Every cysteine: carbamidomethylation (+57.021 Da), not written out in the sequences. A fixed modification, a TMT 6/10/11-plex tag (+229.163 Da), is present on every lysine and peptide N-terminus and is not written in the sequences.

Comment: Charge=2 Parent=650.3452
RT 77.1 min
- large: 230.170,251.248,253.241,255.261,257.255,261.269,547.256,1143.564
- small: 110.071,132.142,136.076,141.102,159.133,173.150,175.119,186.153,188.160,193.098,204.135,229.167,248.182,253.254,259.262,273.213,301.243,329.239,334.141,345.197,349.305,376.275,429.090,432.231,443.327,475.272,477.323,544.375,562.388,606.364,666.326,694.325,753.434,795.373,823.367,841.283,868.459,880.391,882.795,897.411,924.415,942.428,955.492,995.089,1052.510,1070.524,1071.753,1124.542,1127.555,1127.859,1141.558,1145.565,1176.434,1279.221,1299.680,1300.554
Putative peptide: DSDFETK - secure
PTMs: only the fixed ones
Chemical formula: C51[13C]8H92N10[15N]2O20
Theoretical neutral mass: 1298.6760 Da
Explained intensity: 23%
Cleavages seen: 6 of 6
Precursor neutral mass: 1298.676 Da
Order not fixed by the main ion series: none
Matched peaks: 230.17 -> cleaved tag, 345.20 -> b1, 376.28 -> y1, 432.23 -> b2, 477.32 -> y2, 547.26 -> b3, 606.36 -> y3, 666.33 -> a4, 694.33 -> b4, 753.43 -> y4, 795.37 -> a5, 823.37 -> b5, 868.46 -> y5, 924.42 -> b6, 955.49 -> y6, 1299.68 -> precursor

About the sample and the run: Sample organism: Mytilus galloprovincialis. Proteolysis was carried out with trypsin. Acquisition was done on LTQ Orbitrap Elite.